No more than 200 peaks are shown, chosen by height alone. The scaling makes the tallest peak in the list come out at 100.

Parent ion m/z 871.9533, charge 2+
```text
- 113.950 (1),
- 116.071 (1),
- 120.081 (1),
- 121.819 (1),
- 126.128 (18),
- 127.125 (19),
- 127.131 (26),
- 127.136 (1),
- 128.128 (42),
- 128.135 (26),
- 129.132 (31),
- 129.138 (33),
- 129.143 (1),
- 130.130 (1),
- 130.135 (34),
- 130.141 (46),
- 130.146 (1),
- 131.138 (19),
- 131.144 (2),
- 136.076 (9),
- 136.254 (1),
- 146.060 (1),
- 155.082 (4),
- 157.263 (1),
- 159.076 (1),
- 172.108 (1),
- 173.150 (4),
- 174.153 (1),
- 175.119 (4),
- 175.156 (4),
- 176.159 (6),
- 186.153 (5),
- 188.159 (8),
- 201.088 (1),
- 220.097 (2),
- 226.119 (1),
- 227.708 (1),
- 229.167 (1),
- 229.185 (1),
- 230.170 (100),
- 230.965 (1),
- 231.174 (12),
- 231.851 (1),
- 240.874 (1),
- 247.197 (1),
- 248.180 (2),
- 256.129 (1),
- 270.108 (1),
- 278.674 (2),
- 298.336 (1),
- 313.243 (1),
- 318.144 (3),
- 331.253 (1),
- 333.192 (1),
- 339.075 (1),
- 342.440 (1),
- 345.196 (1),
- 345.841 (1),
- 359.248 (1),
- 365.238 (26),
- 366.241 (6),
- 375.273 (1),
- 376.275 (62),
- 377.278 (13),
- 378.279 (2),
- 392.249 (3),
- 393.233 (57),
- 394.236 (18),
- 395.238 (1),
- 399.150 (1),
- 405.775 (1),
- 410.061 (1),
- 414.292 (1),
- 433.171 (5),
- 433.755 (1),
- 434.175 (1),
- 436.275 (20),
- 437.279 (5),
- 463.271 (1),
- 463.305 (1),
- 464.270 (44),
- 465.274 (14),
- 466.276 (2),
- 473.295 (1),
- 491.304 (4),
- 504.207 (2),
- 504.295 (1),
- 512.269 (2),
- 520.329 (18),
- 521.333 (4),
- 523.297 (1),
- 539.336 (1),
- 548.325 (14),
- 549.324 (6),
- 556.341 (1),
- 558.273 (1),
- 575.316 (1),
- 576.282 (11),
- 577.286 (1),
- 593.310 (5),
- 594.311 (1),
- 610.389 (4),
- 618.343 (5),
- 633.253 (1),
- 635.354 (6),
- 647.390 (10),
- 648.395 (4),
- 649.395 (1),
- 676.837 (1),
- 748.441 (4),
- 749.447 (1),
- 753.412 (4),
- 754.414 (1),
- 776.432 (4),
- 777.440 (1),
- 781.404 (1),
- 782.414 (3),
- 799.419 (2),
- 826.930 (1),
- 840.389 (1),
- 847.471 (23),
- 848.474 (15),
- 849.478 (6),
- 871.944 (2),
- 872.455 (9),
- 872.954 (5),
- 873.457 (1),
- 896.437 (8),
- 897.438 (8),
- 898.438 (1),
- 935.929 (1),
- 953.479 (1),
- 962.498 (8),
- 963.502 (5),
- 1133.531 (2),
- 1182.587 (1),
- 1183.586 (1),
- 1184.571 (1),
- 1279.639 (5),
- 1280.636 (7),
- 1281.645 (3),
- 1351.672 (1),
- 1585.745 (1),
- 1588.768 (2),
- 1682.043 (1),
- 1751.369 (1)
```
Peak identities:
mz,ion
126.128,reporter
127.125,reporter
127.131,reporter
127.136,reporter
128.128,reporter
128.135,reporter
129.132,reporter
129.138,reporter
129.143,reporter
130.130,reporter
130.135,reporter
130.141,reporter
130.146,reporter
131.138,reporter
131.144,reporter
136.076,immonium Y
155.082,internal-PG
201.088,internal-AE
226.119,internal-APG
230.170,intact tag
231.174,intact tag isotope
318.144,internal-PGY
359.248,y1-NH3+
365.238,a1+
366.241,a1+ isotope
376.275,y1+
377.278,y1+ isotope
378.279,y1+ 2nd isotope
393.233,b1+
394.236,b1+ isotope
395.238,b1+ 2nd isotope
433.171,internal-PGYN(+0.98)
434.175,internal-PGYN(+0.98) isotope
436.275,a2+
437.279,a2+ isotope
464.270,b2+
465.274,b2+ isotope
466.276,b2+ 2nd isotope
473.295,y2-H2O+
491.304,y2+
504.207,internal-PGYN(+0.98)A
548.325,y3+
549.324,y3+ isotope
618.343,b4+
633.253,internal-PGYN(+0.98)AE
647.390,y4+
648.395,y4+ isotope
649.395,y4+ 2nd isotope
753.412,a5+
754.414,a5+ isotope
776.432,y5+
777.440,y5+ isotope
781.404,b5+
847.471,y6+
848.474,y6+ isotope
849.478,y6+ 2nd isotope
896.437,b6+
897.438,b6+ isotope
898.438,b6+ 2nd isotope
962.498,y7+
963.502,y7+ isotope
1182.587,y9+
1183.586,y9+ isotope
1279.639,y10+
1280.636,y10+ isotope
1281.645,y10+ 2nd isotope
First choice: (+229.16)-YAPGYN(+0.98)AEVGDK(+229.16) (0.99)
Modifications: a TMT 6/10/11-plex tag on the N-terminus, deamidation on N6 and a TMT 6/10/11-plex tag on K12 | Molecular formula: C73[13C]8H121N15[15N]2O25 | Explained intensity: 83% | Organism: Mus musculus

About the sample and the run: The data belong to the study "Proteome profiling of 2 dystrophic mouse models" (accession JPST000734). The sample was sourced from Mus musculus. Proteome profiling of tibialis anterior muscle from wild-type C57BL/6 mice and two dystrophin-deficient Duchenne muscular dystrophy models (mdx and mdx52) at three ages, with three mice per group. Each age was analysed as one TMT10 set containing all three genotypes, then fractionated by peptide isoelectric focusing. Sample conditions: strain: C57BL/6 background; material: tibialis anterior muscle; health: mixed: healthy and Duchenne muscular dystrophy models; time: 16 weeks of age; multiplexed genotypes: wild type, mdx, mdx52 (3 mice each); fraction: IEF fraction 11. Protein digestion was performed with trypsin. The measurements used Q Exactive as the mass spectrometer and HCD for fragmentation.